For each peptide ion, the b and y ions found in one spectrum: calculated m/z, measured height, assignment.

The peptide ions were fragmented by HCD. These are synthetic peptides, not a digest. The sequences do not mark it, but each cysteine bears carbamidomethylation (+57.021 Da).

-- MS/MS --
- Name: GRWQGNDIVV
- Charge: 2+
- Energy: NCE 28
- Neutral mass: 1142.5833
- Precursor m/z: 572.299
m/z | интенсивность | отнесение
118.09 | 133 | y1
214.13 | 33 | b2
217.15 | 339 | y2
407.68 | 261 | b7²⁺
464.23 | 85 | b8²⁺
513.76 | 68 | b9²⁺
528.27 | 46 | b4
814.36 | 777 | b7
927.44 | 1000 | b8
1026.51 | 238 | b9

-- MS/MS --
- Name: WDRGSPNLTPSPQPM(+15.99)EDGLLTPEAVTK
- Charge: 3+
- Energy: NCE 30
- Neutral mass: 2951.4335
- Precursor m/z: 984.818
m/z | интенсивность | отнесение
147.11 | 63 | y1
248.16 | 223 | y2
347.23 | 79 | y3
418.27 | 119 | y4
463.73 | 50 | b8²⁺
514.25 | 63 | b9²⁺
602.27 | 81 | b5
644.36 | 735 | y6
710.36 | 52 | y13²⁺
745.41 | 363 | y7
758.88 | 1000 | y14²⁺
813.36 | 147 | b7
858.49 | 321 | y8
871.44 | 230 | y16²⁺
914.95 | 55 | y17²⁺
926.45 | 324 | b8
963.48 | 308 | y18²⁺
1014.00 | 77 | y19²⁺
1027.50 | 941 | b9
1143.63 | 74 | y11
1211.58 | 526 | b11
1272.67 | 150 | y12
1436.69 | 499 | b13
1516.76 | 376 | y14

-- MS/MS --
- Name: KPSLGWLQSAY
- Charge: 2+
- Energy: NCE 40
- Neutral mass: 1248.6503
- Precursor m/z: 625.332
m/z | интенсивность | отнесение
182.08 | 1000 | y1
226.15 | 126 | b2
242.15 | 111 | b5²⁺
253.12 | 211 | y2
313.19 | 34 | b3
335.19 | 37 | b6²⁺
340.15 | 28 | y3
426.27 | 62 | b4
483.29 | 83 | b5
669.37 | 481 | b6
782.46 | 367 | b7
910.51 | 78 | b8
997.55 | 43 | b9
1068.58 | 26 | b10